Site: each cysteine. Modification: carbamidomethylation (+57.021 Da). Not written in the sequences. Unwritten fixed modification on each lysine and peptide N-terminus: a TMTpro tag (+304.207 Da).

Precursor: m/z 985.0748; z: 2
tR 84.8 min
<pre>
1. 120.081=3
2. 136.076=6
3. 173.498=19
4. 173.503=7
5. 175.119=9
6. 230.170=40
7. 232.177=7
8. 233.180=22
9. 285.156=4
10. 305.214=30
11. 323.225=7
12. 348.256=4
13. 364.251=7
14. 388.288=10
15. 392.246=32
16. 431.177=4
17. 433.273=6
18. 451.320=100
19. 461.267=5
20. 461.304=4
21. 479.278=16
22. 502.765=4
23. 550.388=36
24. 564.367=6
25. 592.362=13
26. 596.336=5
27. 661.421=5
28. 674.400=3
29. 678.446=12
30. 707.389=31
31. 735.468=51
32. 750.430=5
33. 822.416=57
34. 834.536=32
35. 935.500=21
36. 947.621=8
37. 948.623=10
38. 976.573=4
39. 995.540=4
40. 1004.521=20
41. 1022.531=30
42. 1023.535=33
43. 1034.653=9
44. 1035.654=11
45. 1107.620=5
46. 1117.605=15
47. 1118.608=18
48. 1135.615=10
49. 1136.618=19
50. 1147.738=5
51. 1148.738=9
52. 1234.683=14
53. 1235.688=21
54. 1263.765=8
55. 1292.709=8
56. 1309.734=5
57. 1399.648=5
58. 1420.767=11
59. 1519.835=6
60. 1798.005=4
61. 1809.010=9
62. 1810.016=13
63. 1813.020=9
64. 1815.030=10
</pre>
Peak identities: 451.320: y1+, 550.388: y2+, 678.446: y3+, 735.468: y4+, 834.536: y5+, 947.621: y6+, 1034.653: y7+, 1147.738: y8+, 392.246: b1+, 479.278: b2+, 592.362: b3+, 707.389: b4+, 822.416: b5+, 935.500: b6+, 1022.531: b7+, 1135.615: b8+, 1234.683: b9+, 661.421: y3-NH3+, 461.267: b2-H2O+, 1004.521: b7-H2O+, 1117.605: b8-H2O+, 364.251: a1+, 564.367: a3+, 1107.620: a8+, 285.156: int(VGQ), 431.177: int(SLDD), 305.214: whole tag, 1023.535: b7+ isotope, 1035.654: y7+ isotope, 1118.608: b8-H2O+ isotope, 1235.688: b9+ isotope
Potential peptides:
* SSLDDLSIVGQVK 0.99
Elemental formula: C74[13C]14H151N17[15N]4O28; Bonds covered: 12 of 12; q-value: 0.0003; Source protein: Monoacylglycerol lipase ABHD6 (Abhd6, Q5XI64); Residues: 114-126; Observed mass: 1968.135 Da

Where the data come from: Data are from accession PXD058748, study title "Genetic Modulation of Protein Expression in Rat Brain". Source organism: Rattus norvegicus. Conditions of this sample: material: whole brain. Cleaved with trypsin. The instrument was Orbitrap Fusion, and the fragmentation method was HCD.